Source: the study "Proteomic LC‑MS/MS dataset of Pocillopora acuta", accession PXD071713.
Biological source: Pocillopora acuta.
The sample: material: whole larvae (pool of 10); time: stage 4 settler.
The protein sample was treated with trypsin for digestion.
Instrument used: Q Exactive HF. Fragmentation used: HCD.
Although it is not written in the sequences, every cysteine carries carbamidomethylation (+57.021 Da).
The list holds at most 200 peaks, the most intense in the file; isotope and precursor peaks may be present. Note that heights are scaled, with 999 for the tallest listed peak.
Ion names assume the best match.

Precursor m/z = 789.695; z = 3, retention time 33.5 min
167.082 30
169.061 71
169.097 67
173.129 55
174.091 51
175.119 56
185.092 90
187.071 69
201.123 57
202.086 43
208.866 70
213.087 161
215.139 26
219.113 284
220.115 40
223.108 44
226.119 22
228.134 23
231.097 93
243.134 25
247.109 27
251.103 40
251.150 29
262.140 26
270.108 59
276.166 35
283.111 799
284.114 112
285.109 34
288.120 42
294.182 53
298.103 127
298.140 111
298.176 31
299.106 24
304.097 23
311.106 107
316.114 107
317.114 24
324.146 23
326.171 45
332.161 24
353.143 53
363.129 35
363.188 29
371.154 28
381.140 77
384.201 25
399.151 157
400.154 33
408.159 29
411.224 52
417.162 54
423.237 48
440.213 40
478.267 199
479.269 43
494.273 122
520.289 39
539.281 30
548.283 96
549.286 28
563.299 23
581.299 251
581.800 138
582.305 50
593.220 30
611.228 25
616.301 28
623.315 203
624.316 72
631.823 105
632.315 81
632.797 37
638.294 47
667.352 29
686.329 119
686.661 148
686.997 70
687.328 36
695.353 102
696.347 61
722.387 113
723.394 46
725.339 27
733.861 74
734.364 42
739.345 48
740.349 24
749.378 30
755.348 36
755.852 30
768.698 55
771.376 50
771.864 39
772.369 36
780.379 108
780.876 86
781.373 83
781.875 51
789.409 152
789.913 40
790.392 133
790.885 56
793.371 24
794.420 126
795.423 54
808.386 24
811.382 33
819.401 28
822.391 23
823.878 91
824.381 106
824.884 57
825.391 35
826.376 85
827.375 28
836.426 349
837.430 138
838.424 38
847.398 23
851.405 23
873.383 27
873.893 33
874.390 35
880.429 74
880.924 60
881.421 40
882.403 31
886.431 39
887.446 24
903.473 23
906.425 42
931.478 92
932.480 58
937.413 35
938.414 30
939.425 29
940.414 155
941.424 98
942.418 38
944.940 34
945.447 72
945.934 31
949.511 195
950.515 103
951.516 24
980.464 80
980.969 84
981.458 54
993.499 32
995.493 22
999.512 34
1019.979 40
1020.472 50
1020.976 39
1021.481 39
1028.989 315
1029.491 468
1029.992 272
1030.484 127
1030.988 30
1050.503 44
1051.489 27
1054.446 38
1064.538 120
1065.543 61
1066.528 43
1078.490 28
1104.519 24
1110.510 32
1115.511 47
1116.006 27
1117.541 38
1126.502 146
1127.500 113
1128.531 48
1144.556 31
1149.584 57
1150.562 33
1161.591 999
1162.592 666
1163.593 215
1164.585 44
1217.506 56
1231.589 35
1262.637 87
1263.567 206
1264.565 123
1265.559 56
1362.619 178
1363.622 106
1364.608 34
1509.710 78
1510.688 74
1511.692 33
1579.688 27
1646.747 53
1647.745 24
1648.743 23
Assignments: 294.182 is y2, 478.267 is y4, 638.294 is y5, 739.345 is y6, 826.376 is y7, 940.414 is y8, 1126.502 is y9, 1263.567 is y10, 1362.619 is y11, 1509.710 is y12, 755.348 is y12^2+, 1646.747 is y13, 823.878 is y13^2+, 880.429 is y14^2+, 944.940 is y15^2+, 980.464 is y16^2+, 1028.989 is y17^2+, 686.329 is y17^3+, 1110.510 is y18^2+, 311.106 is b2, 408.159 is b3, 1104.519 is b9, 1019.979 is y17-H2O^2+, 247.109 is b2-CH4SO, 283.111 is a2, 298.140 is internal-PAE, 332.161 is internal-YPA, 384.201 is internal-HFV, 411.224 is internal-PAEL, 548.283 is internal-PAELH, 695.353 is internal-PAELHF, 284.114 is a2 M+1, 479.269 is y4 M+1, 549.286 is internal-PAELH M+1, 686.661 is y17^3+ M+1, 686.997 is y17^3+ M+2, 687.328 is y17^3+ M+3, 740.349 is y6 M+1, 755.852 is y12^2+ M+1, 824.381 is y13^2+ M+1, 824.884 is y13^2+ M+2, 825.391 is y13^2+ M+3, 827.375 is y7 M+1, 880.924 is y14^2+ M+1, 881.421 is y14^2+ M+2, 941.424 is y8 M+1, 945.447 is y15^2+ M+1, 980.969 is y16^2+ M+1, 1020.472 is y17-H2O^2+ M+1, 1020.976 is y17-H2O^2+ M+2, 1021.481 is y17-H2O^2+ M+3, 1029.491 is y17^2+ M+1, 1029.992 is y17^2+ M+2, 1127.500 is y9 M+1, 1264.565 is y10 M+1, 1265.559 is y10 M+2, 1363.622 is y11 M+1, 1647.745 is y13 M+1, 1648.743 is y13 M+2
Assignment: M(ox)YPAELHFVHWNSTCPSFK (confidence 99%)
Theoretical neutral mass: 2366.0612 Da; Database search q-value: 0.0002; Protein: Carbonic anhydrase (PMEA_00002679, A0AAU9WBN4); Location: 111-129; Precursor neutral mass: 2366.063 Da; Stretches of unproven order: P16-S17, F18-K19